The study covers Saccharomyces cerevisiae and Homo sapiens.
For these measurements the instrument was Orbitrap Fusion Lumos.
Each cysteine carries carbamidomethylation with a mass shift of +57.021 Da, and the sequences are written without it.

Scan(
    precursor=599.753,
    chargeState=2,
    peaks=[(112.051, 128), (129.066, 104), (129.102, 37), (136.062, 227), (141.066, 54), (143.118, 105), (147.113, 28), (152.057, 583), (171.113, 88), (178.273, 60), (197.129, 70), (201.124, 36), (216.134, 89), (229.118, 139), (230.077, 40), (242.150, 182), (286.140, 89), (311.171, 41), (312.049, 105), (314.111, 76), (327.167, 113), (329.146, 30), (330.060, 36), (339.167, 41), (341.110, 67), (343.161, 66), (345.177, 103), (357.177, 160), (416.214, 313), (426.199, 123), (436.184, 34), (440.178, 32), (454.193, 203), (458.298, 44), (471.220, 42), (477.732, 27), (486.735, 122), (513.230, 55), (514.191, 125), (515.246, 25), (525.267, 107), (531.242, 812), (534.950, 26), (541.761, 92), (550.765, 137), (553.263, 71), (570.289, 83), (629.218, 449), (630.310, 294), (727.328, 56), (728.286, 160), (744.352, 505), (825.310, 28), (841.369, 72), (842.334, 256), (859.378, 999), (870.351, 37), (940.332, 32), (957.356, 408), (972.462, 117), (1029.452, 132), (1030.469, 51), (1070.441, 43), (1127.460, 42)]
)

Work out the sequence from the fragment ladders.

A precursor at m/z 599.753 with charge 2+ means a neutral mass of 1197.491 Da.

y ladder from the C-terminus, baseline water + proton = 19.018:
y1 147.113: +128.095 = K
y2 314.111: +166.998 = S(+79.97)
y4 514.191: +200.080 = a gap, perhaps A + E
y5 629.218: +115.027 = D
y6 728.286: +99.068 = V
y7 842.334: +114.048 = N
y8 957.356: +115.022 = D
y9 1070.441: +113.085 = L/I
y10 1127.460: +57.019 = G
Final y -> MH+: 71.04 = A

Reading the b ions from the N-terminus, with a proton (1.007) as the start:
b? 129.066: +128.059 = a gap, perhaps Q, or A + G
b? 242.150: +113.084 = L/I
b? 357.177: +115.027 = D
b? 471.220: +114.043 = N
b? 570.289: +99.069 = V

These steps get as far as AGLDNVD<200.080>S(+79.97)K, leaving the gaps open. L = Leu or Ile.

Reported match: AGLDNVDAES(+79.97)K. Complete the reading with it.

- AE: calculated 200.080, observed 200.080
Peptide mass: 1197.491 Da (calculated).

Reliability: confident, 99%
What each peak is: 129.066 (b2+), 129.102 (y1-H2O+), 143.118 (internal-GL-CO), 147.113 (y1+), 171.113 (internal-GL), 201.124 (internal-LD-CO), 216.134 (y2-H3PO4+), 229.118 (internal-LD), 230.077 (internal-DN), 242.150 (b3+), 286.140 (internal-GLD), 314.111 (y2+), 329.146 (internal-DNV), 339.167 (b4-H2O+), 343.161 (internal-LDN), 345.177 (y3-H3PO4+), 357.177 (b4+), 416.214 (y4-H3PO4+), 454.193 (b5-NH3+), 471.220 (b5+), 486.735 (y9-H3PO4++), 514.191 (y4+), 515.246 (y10-H3PO4++), 531.242 (y5-H3PO4+), 550.765 (parent-H3PO4++), 553.263 (b6-NH3+), 570.289 (b6+), 629.218 (y5+), 630.310 (y6-H3PO4+), 728.286 (y6+), 744.352 (y7-H3PO4+), 825.310 (y7-NH3+), 842.334 (y7+), 859.378 (y8-H3PO4+), 940.332 (y8-NH3+), 957.356 (y8+), 972.462 (y9-H3PO4+), 1070.441 (y9+), 1127.460 (y10+)